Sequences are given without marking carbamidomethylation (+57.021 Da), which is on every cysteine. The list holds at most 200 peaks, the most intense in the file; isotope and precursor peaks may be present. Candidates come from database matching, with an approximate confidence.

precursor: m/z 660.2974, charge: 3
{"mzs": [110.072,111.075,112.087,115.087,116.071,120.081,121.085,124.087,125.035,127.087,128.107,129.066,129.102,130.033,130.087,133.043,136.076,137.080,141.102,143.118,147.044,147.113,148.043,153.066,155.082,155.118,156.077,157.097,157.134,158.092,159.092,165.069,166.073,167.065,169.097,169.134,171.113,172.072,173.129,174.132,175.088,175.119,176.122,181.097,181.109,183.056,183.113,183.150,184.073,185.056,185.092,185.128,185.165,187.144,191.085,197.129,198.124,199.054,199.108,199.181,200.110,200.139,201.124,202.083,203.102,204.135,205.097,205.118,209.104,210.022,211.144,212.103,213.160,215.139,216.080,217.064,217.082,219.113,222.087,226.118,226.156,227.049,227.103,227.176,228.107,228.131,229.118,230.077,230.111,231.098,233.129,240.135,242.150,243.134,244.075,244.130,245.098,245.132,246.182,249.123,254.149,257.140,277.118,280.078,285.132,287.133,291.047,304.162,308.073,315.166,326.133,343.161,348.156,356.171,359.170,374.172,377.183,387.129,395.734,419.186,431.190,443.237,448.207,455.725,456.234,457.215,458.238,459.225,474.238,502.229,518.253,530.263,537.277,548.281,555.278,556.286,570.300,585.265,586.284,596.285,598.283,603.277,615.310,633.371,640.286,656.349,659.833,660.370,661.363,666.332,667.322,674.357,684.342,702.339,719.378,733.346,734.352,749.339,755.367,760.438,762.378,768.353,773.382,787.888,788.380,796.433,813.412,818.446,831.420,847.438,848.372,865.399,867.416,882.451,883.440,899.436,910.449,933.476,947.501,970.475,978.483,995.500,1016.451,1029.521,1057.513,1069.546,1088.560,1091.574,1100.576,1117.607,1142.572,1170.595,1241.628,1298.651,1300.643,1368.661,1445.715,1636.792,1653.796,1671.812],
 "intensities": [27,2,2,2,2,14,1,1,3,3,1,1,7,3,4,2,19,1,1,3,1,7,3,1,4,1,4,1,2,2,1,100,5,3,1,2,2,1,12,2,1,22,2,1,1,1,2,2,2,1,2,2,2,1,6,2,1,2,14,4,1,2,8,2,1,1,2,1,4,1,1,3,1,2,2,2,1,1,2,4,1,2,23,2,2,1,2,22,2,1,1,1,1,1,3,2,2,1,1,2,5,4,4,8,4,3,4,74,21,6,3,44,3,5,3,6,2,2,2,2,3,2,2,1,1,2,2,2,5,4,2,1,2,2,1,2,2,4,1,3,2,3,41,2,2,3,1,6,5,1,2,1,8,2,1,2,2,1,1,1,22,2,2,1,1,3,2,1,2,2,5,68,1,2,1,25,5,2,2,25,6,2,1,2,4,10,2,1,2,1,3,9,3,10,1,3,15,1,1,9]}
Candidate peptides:
#1 M[Oxidation]CPEFGATVAHFPVDER, probability 99%
Calculated monoisotopic mass: 1977.8713 Da | Mass error: -0.5 ppm | Measured neutral mass: 1977.870 Da | Order taken from the database: M1-C2
What each peak is: imm H (110.072), imm H isotope (111.075), imm R-NH3 (112.087), imm F (120.081), imm F isotope (121.085), imm C(cam) (133.043), y1-NH3 (158.092), y1 (175.119), y1 isotope (176.122), b2-CH4SO (244.075), a2 (280.078), y2-NH3 (287.133), y2 (304.162), b2 (308.073), internal-AHF (356.171), internal-PEF (374.172), internal-FGAT (377.183), y3 (419.186), internal-PEFG (431.190), internal-FPVD (459.225), internal-PEFGA (502.229), y4 (518.253), y5-NH3 (598.283), internal-PEFGAT (603.277), y5 (615.310), y6 (762.378), y14++ (787.888), y7 (899.436), y8 (970.475), b10-CH4SO (1016.451), y9 (1069.546), y10 (1170.595), y11 (1241.628), y12 (1298.651), y13 (1445.715), y15-H2O (1653.796), y15 (1671.812)

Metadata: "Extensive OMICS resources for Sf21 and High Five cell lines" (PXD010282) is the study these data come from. The study covers Spodoptera frugiperda and Trichoplusia ni. Sample conditions: strain: Sf21; material: cells; extract: tryptic peptides, high pH reversed-phase prefractionated; method: MaxQuant Andromeda peak list, HCD FTMS. The peptides come from proteins digested with trypsin. Processing: isotope clusters collapsed and converted to charge 1; other peaks left as measured.